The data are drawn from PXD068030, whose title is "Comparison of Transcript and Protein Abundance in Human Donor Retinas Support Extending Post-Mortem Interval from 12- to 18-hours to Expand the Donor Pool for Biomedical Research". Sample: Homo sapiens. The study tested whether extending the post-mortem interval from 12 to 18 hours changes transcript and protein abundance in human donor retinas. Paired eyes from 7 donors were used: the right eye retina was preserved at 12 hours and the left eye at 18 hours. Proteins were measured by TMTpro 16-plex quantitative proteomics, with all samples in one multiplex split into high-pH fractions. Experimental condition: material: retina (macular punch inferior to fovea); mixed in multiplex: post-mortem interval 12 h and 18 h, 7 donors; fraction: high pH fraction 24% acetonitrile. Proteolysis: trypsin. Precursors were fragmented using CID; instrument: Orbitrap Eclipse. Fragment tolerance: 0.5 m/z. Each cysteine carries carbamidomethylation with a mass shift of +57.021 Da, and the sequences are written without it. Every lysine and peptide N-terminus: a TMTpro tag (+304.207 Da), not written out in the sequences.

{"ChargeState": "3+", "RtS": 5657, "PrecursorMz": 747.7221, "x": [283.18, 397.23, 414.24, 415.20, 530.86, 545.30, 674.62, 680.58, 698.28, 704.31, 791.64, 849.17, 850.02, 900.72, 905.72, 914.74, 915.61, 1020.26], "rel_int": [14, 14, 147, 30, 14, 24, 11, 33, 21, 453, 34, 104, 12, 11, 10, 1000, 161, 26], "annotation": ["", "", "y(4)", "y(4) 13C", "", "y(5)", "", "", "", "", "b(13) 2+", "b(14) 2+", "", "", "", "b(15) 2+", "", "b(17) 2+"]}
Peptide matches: {"VADALTNAVAHVDDMPNAL": "60%", "something else": "40%"}